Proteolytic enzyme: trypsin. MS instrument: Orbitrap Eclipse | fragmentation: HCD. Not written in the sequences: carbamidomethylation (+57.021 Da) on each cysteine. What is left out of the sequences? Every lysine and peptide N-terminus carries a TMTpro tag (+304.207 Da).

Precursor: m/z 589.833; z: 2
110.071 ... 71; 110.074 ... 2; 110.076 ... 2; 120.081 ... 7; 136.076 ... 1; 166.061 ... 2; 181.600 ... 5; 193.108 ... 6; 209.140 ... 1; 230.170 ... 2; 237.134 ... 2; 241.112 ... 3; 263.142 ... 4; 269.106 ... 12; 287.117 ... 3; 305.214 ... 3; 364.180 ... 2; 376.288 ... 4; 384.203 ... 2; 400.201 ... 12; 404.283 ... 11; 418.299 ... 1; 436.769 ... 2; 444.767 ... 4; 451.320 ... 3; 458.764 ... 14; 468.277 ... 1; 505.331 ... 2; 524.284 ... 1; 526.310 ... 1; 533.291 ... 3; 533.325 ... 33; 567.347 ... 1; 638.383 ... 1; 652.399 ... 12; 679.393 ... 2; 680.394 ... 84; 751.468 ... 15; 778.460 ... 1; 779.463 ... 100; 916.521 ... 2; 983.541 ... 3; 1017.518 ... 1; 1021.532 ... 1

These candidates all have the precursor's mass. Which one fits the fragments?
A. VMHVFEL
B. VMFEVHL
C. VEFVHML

(C)

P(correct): 98%
Peaks accounted for:
* 263.142 = y(2)
* 400.201 = y(3)
* 404.283 = b(1)
* 533.325 = b(2)
* 680.394 = b(3)
* 779.463 = b(4)
* 916.521 = b(5)
* 458.764 = b(5) 2+
* 524.284 = b(6) 2+
* 376.288 = a(1)
* 505.331 = a(2)
* 652.399 = a(3)
* 751.468 = a(4)
* 209.140 = int VH-CO
* 237.134 = int VH
* 241.112 = int HM-CO
* 269.106 = int HM
* 384.203 = int FVH
* 110.071 = immonium H
* 120.081 = immonium F
* 305.214 = cleaved tag